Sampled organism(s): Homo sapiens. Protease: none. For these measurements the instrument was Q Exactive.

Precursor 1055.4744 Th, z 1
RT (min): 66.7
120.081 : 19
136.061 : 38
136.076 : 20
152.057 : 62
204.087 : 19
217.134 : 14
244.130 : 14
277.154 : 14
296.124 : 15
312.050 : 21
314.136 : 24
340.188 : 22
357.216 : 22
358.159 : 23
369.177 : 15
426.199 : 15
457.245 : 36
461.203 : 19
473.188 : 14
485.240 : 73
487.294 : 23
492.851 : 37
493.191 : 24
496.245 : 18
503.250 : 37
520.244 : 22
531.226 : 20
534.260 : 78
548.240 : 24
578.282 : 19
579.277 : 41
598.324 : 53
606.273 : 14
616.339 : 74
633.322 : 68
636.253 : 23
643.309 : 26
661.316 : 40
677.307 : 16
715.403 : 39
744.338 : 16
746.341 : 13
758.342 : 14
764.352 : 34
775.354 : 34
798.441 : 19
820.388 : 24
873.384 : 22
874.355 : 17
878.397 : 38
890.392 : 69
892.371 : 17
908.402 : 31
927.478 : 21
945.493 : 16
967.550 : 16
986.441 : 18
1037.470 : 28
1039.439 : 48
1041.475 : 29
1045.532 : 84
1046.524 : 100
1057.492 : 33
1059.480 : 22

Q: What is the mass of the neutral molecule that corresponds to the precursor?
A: Neutral mass = 1 × (m/z − 1.00728) = 1054.467 Da.

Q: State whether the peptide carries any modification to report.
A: No, nothing to report.

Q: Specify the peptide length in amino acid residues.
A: The peptide has 9 residues.

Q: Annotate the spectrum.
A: 908.40 (y8), 461.20 (b4), 548.24 (b5), 661.32 (b6), 775.35 (b7), 890.39 (b8), 643.31 (b6-H2O), 758.34 (b7-NH3), 217.13 (a2), 520.24 (a5), 633.32 (a6), 1037.47 (parent-H2O), 120.08 (imm F)

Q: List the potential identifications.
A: FPDTSLNDF 99%

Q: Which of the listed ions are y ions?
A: y8.

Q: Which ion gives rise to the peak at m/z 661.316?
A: Peak m/z 661.316 -> b6: the first 6 residues (FPDTSL), charge 1+.

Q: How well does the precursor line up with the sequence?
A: The error is +6.0 ppm, given a calculated m/z of 1055.4680.

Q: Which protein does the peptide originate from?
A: Pecanex-like protein 1 (PCNX1, Q96RV3), residues 293 to 301.